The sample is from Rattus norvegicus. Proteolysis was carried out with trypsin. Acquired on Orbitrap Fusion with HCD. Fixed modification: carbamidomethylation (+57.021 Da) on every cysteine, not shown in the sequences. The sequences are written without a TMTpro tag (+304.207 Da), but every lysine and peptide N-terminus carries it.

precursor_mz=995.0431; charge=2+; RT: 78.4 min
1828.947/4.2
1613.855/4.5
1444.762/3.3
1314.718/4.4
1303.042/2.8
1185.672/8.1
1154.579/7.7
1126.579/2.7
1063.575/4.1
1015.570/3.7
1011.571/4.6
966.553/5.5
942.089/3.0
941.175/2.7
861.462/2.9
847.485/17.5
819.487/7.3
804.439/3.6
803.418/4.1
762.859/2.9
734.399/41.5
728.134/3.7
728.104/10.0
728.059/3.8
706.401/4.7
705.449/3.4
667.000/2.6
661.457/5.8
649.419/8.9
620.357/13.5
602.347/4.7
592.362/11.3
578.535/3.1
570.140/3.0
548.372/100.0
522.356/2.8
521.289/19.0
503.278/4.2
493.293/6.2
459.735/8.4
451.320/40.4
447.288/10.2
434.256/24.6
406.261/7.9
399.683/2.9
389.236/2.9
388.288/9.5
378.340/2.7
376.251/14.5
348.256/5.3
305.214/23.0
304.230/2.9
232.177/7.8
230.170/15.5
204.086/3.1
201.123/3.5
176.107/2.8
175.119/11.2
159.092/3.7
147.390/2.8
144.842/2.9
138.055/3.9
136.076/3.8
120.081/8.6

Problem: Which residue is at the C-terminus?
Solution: Lysine, i.e. K.

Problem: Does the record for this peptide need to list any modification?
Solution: No modification to report.

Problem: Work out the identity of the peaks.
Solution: 120.08 -> imm F; 159.09 -> imm W; 305.21 -> cleaved tag; 406.26 -> a1; 434.26 -> b1; 451.32 -> y1; 493.29 -> a2; 503.28 -> b2-H2O; 521.29 -> b2; 548.37 -> y2; 592.36 -> a3; 602.35 -> b3-H2O; 620.36 -> b3; 649.42 -> y3; 706.40 -> a4; 734.40 -> b4; 819.49 -> a5; 847.49 -> b5; 1154.58 -> b7

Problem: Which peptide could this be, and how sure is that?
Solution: ESVNLFCWTPK (firm, 99%)

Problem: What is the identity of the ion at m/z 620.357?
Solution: Ion: b3. m/z: 620.357. Corresponds to the first 3 residues (ESV), charge 1+.